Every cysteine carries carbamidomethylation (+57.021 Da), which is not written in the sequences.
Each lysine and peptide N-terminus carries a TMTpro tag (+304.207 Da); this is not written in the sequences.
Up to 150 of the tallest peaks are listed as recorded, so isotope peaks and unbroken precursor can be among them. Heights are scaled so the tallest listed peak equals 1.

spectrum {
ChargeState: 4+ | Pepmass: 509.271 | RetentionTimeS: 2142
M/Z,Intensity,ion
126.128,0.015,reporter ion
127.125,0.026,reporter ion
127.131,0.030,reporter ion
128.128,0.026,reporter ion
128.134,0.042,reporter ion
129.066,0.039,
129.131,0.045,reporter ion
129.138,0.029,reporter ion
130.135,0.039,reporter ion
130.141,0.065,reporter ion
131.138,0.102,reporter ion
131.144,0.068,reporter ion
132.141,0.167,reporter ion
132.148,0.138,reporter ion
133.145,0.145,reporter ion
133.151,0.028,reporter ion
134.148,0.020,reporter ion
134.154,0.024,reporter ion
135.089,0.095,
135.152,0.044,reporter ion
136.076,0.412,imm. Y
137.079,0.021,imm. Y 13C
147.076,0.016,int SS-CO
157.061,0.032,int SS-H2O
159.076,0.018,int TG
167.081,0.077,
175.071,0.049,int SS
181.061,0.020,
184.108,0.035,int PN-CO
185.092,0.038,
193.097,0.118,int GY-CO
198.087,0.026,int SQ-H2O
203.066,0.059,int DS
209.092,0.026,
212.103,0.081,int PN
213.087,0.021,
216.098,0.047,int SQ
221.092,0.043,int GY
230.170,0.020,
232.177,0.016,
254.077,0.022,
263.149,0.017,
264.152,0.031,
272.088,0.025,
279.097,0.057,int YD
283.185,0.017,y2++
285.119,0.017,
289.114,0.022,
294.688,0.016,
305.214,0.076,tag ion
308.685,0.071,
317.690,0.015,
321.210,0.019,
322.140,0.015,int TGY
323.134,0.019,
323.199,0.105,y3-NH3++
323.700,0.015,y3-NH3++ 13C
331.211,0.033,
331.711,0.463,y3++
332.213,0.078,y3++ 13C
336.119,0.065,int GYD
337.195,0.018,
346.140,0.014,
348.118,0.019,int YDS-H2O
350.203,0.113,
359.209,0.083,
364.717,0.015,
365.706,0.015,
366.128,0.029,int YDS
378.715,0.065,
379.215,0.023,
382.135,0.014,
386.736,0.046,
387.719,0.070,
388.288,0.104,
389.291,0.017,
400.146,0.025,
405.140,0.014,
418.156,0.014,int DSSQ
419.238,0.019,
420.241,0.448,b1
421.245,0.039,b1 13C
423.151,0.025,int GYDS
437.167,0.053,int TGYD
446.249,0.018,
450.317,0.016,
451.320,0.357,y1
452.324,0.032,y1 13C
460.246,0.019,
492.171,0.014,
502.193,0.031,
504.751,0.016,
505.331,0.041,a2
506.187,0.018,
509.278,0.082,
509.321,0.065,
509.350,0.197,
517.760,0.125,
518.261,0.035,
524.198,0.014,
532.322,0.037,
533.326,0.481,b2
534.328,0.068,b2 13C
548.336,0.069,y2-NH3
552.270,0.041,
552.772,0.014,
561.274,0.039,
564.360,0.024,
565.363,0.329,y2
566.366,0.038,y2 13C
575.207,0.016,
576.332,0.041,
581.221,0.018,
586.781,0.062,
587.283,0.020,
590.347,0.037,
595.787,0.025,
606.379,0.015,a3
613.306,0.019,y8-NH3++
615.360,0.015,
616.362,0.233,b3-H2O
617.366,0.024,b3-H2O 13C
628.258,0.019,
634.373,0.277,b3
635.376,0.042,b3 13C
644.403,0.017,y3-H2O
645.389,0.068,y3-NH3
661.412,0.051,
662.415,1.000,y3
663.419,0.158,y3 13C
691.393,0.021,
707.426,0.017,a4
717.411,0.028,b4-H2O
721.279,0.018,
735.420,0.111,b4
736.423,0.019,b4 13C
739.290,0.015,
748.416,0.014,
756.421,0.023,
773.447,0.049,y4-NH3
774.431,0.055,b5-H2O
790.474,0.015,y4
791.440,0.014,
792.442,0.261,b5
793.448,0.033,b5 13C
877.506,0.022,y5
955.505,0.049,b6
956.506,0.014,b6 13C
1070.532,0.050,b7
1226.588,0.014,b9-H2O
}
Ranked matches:
* DITTGYDSSQPNK, 99%
Elemental formula: C75[13C]14H142N18[15N]4O31 | Explained intensity: 75% | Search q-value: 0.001 | Protein match: Glucose 1,6-bisphosphate synthase (Pgm2l1, Q8CAA7) | Location: 529-541 | Protein's organism: Mus musculus | Stretches of unproven order: none

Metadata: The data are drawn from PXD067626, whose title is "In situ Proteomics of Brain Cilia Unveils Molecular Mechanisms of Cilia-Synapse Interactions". Sample origin: Mus musculus. Recorded for this sample: extract: streptavidin-enriched biotinylated proteins; fraction: fraction 4. Proteins were digested with trypsin. Fragment ions were generated by HCD.